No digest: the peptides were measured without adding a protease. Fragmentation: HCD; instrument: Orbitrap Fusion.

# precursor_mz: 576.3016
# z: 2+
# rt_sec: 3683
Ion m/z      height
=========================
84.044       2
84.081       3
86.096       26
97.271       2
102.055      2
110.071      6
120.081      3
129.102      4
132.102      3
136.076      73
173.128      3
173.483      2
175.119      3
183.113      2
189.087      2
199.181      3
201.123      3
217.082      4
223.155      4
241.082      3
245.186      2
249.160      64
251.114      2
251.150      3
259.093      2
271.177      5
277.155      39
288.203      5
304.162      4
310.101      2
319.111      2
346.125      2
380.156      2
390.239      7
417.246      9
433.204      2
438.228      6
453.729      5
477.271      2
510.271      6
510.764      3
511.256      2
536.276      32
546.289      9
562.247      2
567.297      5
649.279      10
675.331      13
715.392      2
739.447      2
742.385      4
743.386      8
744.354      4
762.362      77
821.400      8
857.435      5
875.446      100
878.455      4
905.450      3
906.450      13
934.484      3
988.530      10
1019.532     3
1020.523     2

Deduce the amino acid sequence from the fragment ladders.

The neutral mass calculated from the precursor m/z 576.3016 and charge 2+ is 1150.589 Da.

The y ions, taken from the C-terminus, build up from water plus a proton (19.018):
y1 132.102: +113.084 = L/I
y2 288.203: +156.101 = R
y3 417.246: +129.043 = E
y4 546.289: +129.043 = E
y5 675.331: +129.042 = E
y6 762.362: +87.031 = S
y7 875.446: +113.084 = L/I
y8 988.530: +113.084 = L/I
Spacing between the final y ion and MH+: 163.07 = Y

The b ladder begins at 1.007 (a proton) and is read from the N-terminus:
b2 277.155: +276.148 = a mass that would fit L/I + Y
b3 390.239: +113.084 = L/I
b4 477.271: +87.032 = S

The peptide assignment is YLLSEEERL, for which the calculated mass is 1150.587 Da. The steps do not tell L from I, so the letters chosen there are not shown by the ladders.

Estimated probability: 99%
Annotation: 875.446 (y7); 762.362 (y6); 136.076 (Imm-Y); 249.160 (a2); 277.155 (b2); 86.096 (Imm-L/I); 675.331 (y5); 988.530 (y8); 417.246 (y3); 546.289 (y4); 390.239 (b3); 438.228 (y7++); 567.297 (prec-H2O++); 288.203 (y2); 857.435 (y7-H2O); 271.177 (y2-NH3); 744.354 (y6-H2O); 217.082 (SE internal); 201.123 (LS internal); 173.128 (LS-CO internal); 241.082 (EE-H2O internal); 132.102 (y1); 346.125 (SEE internal); 259.093 (EE internal); 183.113 (LS-H2O internal); 477.271 (b4); 84.044 (Imm-E-H2O); 102.055 (Imm-E); 189.087 (SE-CO internal)